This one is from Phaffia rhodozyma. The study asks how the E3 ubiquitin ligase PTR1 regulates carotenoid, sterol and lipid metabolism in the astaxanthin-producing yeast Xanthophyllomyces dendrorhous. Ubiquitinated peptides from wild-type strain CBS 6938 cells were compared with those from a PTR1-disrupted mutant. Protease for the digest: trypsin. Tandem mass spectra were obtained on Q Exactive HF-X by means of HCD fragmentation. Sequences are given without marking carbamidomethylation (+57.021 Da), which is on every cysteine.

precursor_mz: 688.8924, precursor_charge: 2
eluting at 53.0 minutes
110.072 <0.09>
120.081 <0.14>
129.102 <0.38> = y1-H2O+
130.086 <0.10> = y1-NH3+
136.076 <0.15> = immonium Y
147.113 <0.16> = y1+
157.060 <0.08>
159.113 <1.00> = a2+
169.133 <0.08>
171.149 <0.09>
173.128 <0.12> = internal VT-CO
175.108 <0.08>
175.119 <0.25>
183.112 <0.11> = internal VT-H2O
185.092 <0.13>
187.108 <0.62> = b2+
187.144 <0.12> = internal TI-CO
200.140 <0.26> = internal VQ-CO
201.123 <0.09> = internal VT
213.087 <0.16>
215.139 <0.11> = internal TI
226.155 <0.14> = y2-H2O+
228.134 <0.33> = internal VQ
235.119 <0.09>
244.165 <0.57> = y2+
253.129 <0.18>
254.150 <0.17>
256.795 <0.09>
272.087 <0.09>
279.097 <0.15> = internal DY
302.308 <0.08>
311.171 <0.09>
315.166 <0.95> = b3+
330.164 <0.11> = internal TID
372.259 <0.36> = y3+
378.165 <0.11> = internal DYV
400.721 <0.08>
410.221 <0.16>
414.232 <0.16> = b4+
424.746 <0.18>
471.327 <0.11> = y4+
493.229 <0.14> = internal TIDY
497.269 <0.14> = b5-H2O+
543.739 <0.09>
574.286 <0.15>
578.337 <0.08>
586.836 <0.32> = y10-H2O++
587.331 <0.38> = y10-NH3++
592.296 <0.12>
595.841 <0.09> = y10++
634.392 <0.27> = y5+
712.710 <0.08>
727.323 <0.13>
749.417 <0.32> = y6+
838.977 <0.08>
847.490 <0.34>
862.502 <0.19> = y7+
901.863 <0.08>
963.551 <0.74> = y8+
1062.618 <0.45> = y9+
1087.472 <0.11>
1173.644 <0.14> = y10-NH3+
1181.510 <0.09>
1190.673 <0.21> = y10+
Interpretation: SVQVTIDYVKPK
Confidence: confident, 99%
Precursor error: -0.6 ppm | Intensity explained: 72% | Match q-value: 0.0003 | Organism: Phaffia rhodozyma | Stretches of unproven order: S1-V2